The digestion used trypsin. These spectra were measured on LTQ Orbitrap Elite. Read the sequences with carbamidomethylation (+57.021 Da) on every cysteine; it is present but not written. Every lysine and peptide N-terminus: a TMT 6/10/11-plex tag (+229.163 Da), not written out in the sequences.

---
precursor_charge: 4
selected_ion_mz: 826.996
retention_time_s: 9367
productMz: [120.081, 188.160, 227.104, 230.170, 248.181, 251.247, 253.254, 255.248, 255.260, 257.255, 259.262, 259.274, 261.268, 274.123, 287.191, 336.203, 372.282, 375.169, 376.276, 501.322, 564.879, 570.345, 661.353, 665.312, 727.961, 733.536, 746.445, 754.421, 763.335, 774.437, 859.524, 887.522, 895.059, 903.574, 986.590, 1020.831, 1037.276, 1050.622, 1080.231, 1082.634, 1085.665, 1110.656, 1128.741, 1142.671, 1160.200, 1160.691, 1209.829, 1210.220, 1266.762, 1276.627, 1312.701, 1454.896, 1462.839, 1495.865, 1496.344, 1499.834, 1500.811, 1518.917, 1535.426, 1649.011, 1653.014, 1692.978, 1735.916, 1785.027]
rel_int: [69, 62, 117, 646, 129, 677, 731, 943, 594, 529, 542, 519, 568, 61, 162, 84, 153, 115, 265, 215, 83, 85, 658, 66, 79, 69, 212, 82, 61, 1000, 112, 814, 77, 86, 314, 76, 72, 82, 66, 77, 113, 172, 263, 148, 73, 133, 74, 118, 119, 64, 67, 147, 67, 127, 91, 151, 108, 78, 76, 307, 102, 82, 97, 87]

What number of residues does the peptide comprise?
24 residues long.

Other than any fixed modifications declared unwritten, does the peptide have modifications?
None to report.

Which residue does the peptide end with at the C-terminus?
K = lysine.

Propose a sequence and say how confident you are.
GLTCLLVVGIEDPVRPEVPNAIKK, 99%

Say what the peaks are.
230.170	tag ion
287.191	b1
372.282	a2
375.169	internal-LTC
376.276	y1
501.322	b3
564.879	y6(2+)
661.353	b4
733.536	y2
746.445	a5
774.437	b5
859.524	a6
887.522	b6
895.059	y12-NH3(2+)
903.574	y12(2+)
986.590	b7
1085.665	b8
1110.656	y16(2+)
1128.741	y6
1142.671	b9
1160.200	y17(2+)
1499.834	b12

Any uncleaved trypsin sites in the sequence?
Missed cleavage count: 1; located after K23.